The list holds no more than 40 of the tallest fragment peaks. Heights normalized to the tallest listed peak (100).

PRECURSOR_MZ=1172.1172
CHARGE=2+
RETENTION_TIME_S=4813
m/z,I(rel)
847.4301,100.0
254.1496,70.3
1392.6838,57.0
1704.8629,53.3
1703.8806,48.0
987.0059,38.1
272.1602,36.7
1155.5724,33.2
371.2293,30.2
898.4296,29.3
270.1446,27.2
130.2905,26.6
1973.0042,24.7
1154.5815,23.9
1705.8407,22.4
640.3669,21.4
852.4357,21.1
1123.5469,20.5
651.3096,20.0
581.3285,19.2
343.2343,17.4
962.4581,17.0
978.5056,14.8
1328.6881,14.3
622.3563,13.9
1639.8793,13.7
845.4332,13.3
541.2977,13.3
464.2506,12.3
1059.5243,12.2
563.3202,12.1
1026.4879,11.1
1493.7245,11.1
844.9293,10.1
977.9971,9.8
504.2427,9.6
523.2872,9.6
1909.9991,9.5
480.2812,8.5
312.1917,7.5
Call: ATVVPATPLTPATPVASGTM[Oxidation]PGYK
Conf.: 90%
Alternative assignments: n/a
PTMs: oxidation on M20
Calculated mass: 2342.2192 Da
Mass error: +0.3 ppm
Share of listed intensity explained: 57%
Backbone bonds with an ion: 8 of 23
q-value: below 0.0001
Measured neutral mass: 2342.220 Da
Assignments:
- b3-H2O, 254.1496
- internal PAT, 270.1446
- b3, 272.1602
- internal TPL, 312.1917
- a4, 343.2343
- b4, 371.2293
- y4, 464.2506
- internal PATPL, 480.2812
- internal PATPLT, 581.3285
- b7-H2O, 622.3563
- b7, 640.3669
- y17++, 852.4357
- y20-H2O++, 977.9971
- y20-H2O++ isotope, 978.5056
- y20++, 987.0059
- y10, 1026.4879
- y11, 1123.5469
- y14-CH4SO, 1328.6881
- y14, 1392.6838
- y15, 1493.7245
- y17-CH4SO, 1639.8793
- y17, 1703.8806
- y20, 1973.0042

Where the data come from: The proteins underwent trypsin digestion. The peptide ions were fragmented by HCD; the mass spectrometer was Orbitrap Exploris 480.